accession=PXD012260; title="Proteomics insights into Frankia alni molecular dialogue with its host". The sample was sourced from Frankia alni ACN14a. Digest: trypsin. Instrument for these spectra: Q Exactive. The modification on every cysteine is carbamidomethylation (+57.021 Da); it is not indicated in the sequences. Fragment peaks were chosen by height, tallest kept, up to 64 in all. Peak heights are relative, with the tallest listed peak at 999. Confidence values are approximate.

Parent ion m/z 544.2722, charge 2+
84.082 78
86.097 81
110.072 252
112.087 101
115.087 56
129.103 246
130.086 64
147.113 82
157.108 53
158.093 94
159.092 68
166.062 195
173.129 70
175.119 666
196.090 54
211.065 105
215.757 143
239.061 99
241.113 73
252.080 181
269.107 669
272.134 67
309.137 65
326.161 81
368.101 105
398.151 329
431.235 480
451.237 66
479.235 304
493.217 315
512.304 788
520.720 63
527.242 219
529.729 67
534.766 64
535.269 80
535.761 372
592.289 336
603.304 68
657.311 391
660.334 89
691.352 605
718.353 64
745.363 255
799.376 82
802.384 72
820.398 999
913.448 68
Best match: WRAQDAANR (prob. 99%)
PTMs: none
Precursor mass error: -1.9 ppm
Cleavages seen: 5 of 8
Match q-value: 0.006
Order taken from the database: A3-D5
What each peak is:
112.087 immonium R-NH3
157.108 y1-H2O
158.093 y1-NH3
159.092 immonium W
175.119 y1
272.134 y2-NH3
326.161 b2-NH3
431.235 y4
451.237 y8(2+)
535.269 precursor-H2O(2+)
535.761 precursor-NH3(2+)
657.311 b5
745.363 y7
799.376 b7